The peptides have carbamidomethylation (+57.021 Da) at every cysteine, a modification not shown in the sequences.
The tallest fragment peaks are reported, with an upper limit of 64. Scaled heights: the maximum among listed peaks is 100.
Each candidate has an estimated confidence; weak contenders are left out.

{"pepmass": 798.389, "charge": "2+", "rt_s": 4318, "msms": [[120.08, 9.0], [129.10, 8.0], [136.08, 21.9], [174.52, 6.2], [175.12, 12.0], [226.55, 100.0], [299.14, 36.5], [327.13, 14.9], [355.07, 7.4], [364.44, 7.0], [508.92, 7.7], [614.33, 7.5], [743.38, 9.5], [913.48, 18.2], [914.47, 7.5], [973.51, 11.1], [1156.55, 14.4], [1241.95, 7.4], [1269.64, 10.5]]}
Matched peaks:
- 175.12: y1
- 614.33: y5
- 743.38: y6
- 913.48: y8
- 1156.55: y10
- 1269.64: y11
- 327.13: b2
- 299.14: a2
- 136.08: imm Y
Hits:
- YYLDQGLENPLDR	0.99
Calculated monoisotopic mass: 1594.7627 Da
Explained intensity: 46%
Bonds covered: 6 of 12
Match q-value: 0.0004

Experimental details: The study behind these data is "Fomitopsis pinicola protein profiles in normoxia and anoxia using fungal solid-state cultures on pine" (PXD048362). The biological material was derived from Fomitopsis pinicola. Enzymatic digestion was performed using trypsin. Instrument = Orbitrap Exploris 480.